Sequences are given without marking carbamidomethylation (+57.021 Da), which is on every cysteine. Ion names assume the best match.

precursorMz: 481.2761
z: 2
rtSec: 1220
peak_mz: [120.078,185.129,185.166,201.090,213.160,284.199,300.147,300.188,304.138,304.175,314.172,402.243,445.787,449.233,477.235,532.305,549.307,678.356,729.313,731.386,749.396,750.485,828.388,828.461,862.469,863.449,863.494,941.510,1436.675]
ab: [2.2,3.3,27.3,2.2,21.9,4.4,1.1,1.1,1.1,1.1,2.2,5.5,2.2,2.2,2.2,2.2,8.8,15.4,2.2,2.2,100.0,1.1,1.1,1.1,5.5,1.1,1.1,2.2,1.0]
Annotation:
402.243  y3
549.307  y4
678.356  y5
749.396  y6
862.469  y7
213.160  b2
284.199  b3
731.386  y6-H2O
185.166  a2
185.129  internal IA
314.172  internal IAE
Match: VIAEFLNR (firm)
Calculated mass: 960.5393 Da; Mass error: -1.7 ppm; Cleavages seen: 5 of 7; Measured neutral mass: 960.538 Da; Order not fixed by the main ion series: L6-R8

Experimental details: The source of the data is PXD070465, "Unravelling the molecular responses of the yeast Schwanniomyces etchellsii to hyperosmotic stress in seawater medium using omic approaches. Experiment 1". Sample conditions: organism: Schwanniomyces etchellsii; strain: CECT 11406; material: yeast cells. Peptides were produced with trypsin as the protease. Instrument used: TripleTOF 6600+.